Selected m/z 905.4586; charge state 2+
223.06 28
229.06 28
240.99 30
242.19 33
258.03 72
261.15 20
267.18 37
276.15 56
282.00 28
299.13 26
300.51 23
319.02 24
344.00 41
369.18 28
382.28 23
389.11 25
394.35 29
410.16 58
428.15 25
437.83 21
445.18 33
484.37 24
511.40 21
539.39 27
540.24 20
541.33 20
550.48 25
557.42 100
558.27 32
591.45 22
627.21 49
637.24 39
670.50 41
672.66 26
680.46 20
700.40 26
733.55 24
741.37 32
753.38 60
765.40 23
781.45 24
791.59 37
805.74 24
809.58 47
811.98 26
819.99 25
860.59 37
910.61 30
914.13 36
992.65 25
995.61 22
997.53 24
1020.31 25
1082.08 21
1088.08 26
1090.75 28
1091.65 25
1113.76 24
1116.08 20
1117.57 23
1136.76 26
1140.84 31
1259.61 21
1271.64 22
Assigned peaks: 276.15 [y2+ +QE] | 389.11 [y3+ +L] | 557.42 [y5+ +PA] | 670.50 [y6+ +L] | 229.06 [b2+ +DL] | 344.00 [b3+ +D] | 445.18 [b4+ +T] | 539.39 [y5-H2O+] | 781.45 [y7-NH3+] | 558.27 [y5+ 13C]
Assignment: DLDTPDLLEQLPALQE 0.90
Modifications: none
Theoretical neutral mass: 1808.9044 Da
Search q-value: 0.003
Peptide ends: one end was not made by the enzyme
Residues the ladder does not order: D1-L2, P5-Q10, P12-A13, Q15-E16

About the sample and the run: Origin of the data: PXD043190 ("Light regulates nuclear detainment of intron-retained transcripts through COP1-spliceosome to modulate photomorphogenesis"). The origin of the sample is Arabidopsis thaliana. Conditions of this sample: genotype: DCS4 overexpression (Flag tag); treatment: immunoprecipitation bait DCS4 (Flag tag). The digestion used trypsin. Precursors were fragmented using HCD; instrument: Orbitrap Fusion. The fragment scans are low resolution (about ±0.5 m/z).